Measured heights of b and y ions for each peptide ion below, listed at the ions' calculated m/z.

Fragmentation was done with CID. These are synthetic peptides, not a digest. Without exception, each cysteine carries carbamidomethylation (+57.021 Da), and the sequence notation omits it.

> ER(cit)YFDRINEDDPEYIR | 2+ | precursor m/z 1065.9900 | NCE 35
(451.266,60) (y3)
(677.362,999) (y5)
(710.347,110) (y11^2+)
(792.389,200) (y6)
(841.394,10) (y13^2+)
(907.416,30) (y7)
(922.926,110) (y14^2+)
(1001.469,40) (y15^2+)
(1036.458,260) (y8)
(1150.501,10) (y9)
(1224.564,20) (b9)
(1263.585,20) (y10)
(1339.591,110) (b10)
(1419.686,40) (y11)
(1454.618,300) (b11)

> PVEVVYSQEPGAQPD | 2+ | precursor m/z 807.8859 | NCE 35
(231.098,120) (y2)
(326.171,30) (b3)
(359.156,110) (y3)
(425.239,70) (b4)
(430.193,10) (y4)
(487.215,10) (y5)
(524.308,110) (b5)
(584.267,729) (y6)
(687.371,390) (b6)
(713.310,310) (y7)
(774.403,150) (b7)
(841.369,80) (y8)
(902.462,180) (b8)
(928.401,410) (y9)
(1031.504,759) (b9)
(1091.464,200) (y10)
(1128.557,30) (b10)
(1185.579,10) (b11)
(1190.532,50) (y11)
(1256.616,260) (b12)
(1289.601,30) (y12)
(1384.674,999) (b13)

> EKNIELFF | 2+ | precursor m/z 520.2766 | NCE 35
(166.086,594) (y1)
(243.140,13) (b4^2+)
(258.145,13) (b2)
(313.155,999) (y2)
(372.188,38) (b3)
(426.239,480) (y3)
(437.737,240) (b7^2+)
(485.272,101) (b4)
(555.281,329) (y4)
(614.314,228) (b5)
(668.365,25) (y5)
(727.398,341) (b6)
(782.408,76) (y6)
(874.467,632) (b7)

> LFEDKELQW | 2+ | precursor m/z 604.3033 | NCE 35
(205.097,310) (y1)
(261.160,200) (b2)
(333.156,90) (y2)
(352.192,60) (y5^2+)
(390.202,60) (b3)
(446.240,50) (y3)
(474.227,20) (y7^2+)
(502.258,230) (b8^2+)
(505.229,60) (b4)
(547.761,70) (y8^2+)
(575.282,50) (y4)
(633.324,40) (b5)
(703.377,50) (y5)
(762.367,50) (b6)
(818.404,140) (y6)
(875.451,250) (b7)
(947.447,519) (y7)
(1003.509,999) (b8)
(1094.515,20) (y8)

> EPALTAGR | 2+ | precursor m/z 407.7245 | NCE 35
(175.119,138) (y1)
(232.140,402) (y2)
(259.158,11) (y5^2+)
(294.677,230) (y6^2+)
(303.178,999) (y3)
(343.203,69) (y7^2+)
(404.225,172) (y4)
(517.309,138) (y5)
(588.346,184) (y6)
(685.399,11) (y7)

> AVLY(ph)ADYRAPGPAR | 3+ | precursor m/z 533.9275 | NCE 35
(171.113,70) (b2)
(249.145,30) (y5^2+)
(284.197,20) (b3)
(362.714,30) (y7^2+)
(400.230,20) (y4)
(444.246,420) (y8^2+)
(497.283,120) (y5)
(501.759,20) (y9^2+)
(516.731,160) (b8^2+)
(527.227,30) (b4)
(552.250,100) (b9^2+)
(568.320,40) (y6)
(600.776,10) (b10^2+)
(658.793,190) (y11^2+)
(713.291,100) (b6)
(715.335,999) (y12^2+)
(1103.492,10) (b9)